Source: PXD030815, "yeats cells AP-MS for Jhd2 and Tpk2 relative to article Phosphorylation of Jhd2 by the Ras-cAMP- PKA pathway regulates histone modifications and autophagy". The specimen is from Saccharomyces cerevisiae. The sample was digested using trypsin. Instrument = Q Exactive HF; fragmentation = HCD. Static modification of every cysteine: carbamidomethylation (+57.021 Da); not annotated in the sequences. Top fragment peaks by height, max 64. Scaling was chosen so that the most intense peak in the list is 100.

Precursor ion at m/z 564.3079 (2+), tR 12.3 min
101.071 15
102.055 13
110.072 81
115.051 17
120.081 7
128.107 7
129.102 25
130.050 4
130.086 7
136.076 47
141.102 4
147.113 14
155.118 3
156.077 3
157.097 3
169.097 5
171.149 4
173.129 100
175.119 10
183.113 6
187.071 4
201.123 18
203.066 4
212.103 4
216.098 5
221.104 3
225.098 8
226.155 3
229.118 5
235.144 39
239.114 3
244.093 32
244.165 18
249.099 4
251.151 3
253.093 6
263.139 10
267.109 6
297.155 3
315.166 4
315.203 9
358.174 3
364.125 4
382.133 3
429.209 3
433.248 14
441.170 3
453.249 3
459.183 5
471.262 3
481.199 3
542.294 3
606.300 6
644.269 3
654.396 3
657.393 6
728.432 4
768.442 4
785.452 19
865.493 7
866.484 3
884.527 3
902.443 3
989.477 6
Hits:
* GGEVGASAALAPK - 99%
Mods: none | Formula: C48H82N14O17 | Matched intensity: 26% | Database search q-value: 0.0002 | Protein's organism: Saccharomyces cerevisiae | Neutral mass: 1126.601 Da | Cleavage: one end was not made by the enzyme | Stretches of unproven order: S7-L10
Peak assignments:
E immonium 102.055
b2 115.051
y1-H2O 129.102
y1-NH3 130.086
y1 147.113
a3 216.098
y2-H2O 226.155
b3 244.093
y2 244.165
y3 315.203
y7 657.393
y8 728.432
y9 785.452
y10 884.527